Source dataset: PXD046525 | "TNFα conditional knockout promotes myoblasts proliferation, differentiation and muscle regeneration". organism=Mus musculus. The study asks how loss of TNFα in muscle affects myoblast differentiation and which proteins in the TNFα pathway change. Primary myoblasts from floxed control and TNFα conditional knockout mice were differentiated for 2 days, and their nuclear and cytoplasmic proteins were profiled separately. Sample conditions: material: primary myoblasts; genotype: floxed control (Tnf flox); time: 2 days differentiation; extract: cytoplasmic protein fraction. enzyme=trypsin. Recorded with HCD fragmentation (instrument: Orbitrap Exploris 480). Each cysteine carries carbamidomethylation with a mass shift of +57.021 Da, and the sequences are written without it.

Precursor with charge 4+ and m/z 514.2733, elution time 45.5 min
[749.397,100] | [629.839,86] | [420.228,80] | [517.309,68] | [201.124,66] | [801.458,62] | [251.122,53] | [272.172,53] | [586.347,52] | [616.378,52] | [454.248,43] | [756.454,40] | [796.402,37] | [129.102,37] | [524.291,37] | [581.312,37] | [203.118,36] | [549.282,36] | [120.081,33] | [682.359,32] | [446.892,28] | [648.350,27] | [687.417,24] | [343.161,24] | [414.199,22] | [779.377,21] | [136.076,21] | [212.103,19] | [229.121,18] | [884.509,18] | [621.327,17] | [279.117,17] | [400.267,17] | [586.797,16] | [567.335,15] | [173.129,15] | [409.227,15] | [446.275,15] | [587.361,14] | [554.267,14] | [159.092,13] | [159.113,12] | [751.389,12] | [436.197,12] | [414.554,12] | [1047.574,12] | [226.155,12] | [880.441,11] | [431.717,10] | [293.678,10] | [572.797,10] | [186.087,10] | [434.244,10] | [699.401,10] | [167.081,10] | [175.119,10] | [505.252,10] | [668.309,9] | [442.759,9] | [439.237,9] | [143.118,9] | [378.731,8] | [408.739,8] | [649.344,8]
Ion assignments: y1 +R = 175.12; y2 +P = 272.17; y3 +K = 400.27; y4 +W = 586.35; y4^2 = 293.68; y6 +GI = 756.45; y6^2 = 378.73; y7 +Q = 884.51; y7^2 = 442.76; y8 +Y = 1047.57; y8^2 = 524.29; y9^2 +N = 581.31; y10^2 +P = 629.84; y10^3 = 420.23; b2 +KP = 226.16; b4 +PM = 454.25; b5 +I = 567.34; b6 +D = 682.36; b7 +N = 796.40; y7-NH3^2 = 434.24; y9-NH3^2 = 572.80; y10-NH3^2 = 621.33; b7-NH3 = 779.38; internal-QG = 186.09; internal-ID-CO = 201.12; internal-NP = 212.10; internal-ID = 229.12; internal-IDN = 343.16; internal-PPMI = 439.24; internal-PPMID = 554.27; internal-PPMIDN = 668.31; imm(Y) = 136.08; imm(W) = 159.09
ID: KPPMIDNPNYQGIWKPR
P(correct): 99%
Elemental formula: C94H144N26O24S | Monoisotopic mass: 2053.0568 Da | Precursor error: +3.6 ppm | Share of listed intensity explained: 52% | Bonds covered: 13 of 16 | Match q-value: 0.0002 | Protein's organism: Mus musculus | Observed mass: 2053.064 Da | Stretches of unproven order: K1-P2, P3-M4, G12-I13